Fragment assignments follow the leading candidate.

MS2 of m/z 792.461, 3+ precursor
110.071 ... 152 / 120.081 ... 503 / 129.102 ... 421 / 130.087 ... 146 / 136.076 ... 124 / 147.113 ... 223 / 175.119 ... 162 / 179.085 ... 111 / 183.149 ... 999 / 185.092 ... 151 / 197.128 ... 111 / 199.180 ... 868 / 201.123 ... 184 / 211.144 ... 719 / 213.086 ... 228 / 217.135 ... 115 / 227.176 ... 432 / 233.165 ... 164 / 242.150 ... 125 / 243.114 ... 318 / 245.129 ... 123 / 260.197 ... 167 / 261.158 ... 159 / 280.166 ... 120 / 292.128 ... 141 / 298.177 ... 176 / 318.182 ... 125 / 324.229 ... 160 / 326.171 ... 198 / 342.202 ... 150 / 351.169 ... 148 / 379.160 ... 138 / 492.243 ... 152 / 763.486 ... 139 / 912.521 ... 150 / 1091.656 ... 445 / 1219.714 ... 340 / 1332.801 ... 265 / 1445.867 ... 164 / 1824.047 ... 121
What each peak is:
147.11 y1 +K
260.20 y2 +L
763.49 y6
1091.66 y9 +SQL
1219.71 y10 +Q
1332.80 y11 +L
1824.05 y16
912.52 y16 2+
227.18 b2 +IL
342.20 b3 +D
129.10 y1-H2O
130.09 y1-NH3
199.18 a2
183.15 int. PI-CO
185.09 int. DP-CO
201.12 int. IS
211.14 int. PI
213.09 int. DP
233.17 int. FL-CO
242.15 int. LQ
261.16 int. FL
280.17 int. PIS-H2O
292.13 int. SGF
298.18 int. PIS
318.18 int. GFL
326.17 int. LDP
379.16 int. SSGF
120.08 imm(F)
Assignment: ILDPISSGFLLQSQLSRLFLK 0.99
Modified residues: none; Chemical formula: C111H183N27O30; Explained intensity: 81%; Bonds covered: 9 of 20; Observed mass: 2374.361 Da

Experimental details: Recorded for this sample: run type: standard. The data were collected using HCD fragmentation. Sample: chemically synthesised peptides.